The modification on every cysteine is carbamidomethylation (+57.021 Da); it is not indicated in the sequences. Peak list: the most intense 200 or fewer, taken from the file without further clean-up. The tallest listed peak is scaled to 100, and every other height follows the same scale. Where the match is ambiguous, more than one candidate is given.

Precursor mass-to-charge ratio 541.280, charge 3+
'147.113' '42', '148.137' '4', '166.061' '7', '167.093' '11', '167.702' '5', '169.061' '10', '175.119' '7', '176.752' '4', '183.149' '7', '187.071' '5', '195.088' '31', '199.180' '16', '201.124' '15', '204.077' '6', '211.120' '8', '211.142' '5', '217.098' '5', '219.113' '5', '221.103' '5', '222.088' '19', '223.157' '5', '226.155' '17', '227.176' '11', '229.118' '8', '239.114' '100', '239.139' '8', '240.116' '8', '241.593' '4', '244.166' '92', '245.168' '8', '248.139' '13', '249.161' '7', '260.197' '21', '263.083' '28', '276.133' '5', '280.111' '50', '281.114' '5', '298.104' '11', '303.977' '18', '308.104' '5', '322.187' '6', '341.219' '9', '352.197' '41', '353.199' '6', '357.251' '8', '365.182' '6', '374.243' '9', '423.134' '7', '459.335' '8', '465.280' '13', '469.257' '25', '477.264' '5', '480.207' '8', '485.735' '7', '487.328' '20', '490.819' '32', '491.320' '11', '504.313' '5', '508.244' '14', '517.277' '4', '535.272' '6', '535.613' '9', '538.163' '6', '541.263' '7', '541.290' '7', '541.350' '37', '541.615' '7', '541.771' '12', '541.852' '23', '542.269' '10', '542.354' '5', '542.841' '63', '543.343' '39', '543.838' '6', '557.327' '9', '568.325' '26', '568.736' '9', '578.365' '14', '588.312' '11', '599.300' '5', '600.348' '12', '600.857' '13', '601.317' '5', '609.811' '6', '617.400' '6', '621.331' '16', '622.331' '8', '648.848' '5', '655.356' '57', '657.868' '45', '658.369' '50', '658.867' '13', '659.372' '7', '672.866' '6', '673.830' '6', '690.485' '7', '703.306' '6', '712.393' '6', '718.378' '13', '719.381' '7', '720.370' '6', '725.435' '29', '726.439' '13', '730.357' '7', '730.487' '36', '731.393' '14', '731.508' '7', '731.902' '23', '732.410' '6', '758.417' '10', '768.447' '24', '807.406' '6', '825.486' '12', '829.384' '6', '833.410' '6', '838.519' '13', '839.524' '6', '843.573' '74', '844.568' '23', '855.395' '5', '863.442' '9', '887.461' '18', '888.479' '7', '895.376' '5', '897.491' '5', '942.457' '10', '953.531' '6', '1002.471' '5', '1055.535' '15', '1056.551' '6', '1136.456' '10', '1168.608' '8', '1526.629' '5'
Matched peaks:
y1 147.113
y2 260.197
y10^2 600.348
y11^2 657.868
y12^2 731.393
b2 308.104
b3 423.134
b4 538.163
b9 1136.456
b9^2 568.736
y11-H2O^2 648.848
a2 280.111
prec-H2O^3 535.272
prec-NH3^3 535.613
a2 13C 281.114
y11^2 13C 658.369
y11^2 13C2 658.867
y11^2 13C3 659.372
Suggested sequence: CFDDLRAEELLLK [99%]
Calculated mass: 1620.8181 Da
Share of listed intensity explained: 16%
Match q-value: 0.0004
From protein: Caspase-6 (CASP6, Q3T0P5)
Species: Bos taurus
Measured neutral mass: 1620.818 Da
Residues the ladder does not order: L5-E9
Likely also present: THILLFLPK, charge 2, m/z 541.34; its peaks: b2 239.114, y2 244.166, b3 352.197, y3 357.251, b4 465.280, b5 578.365, y5 617.400, b6 725.435, y6 730.487, b7 838.519, y7 843.573

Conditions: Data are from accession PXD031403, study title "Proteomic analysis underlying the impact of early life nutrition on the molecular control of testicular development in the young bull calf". Sample species: Bos taurus. Recorded for this sample: material: testes parenchyma. Protease for the digest: trypsin. The peptide ions were fragmented by HCD; the mass spectrometer was Q Exactive.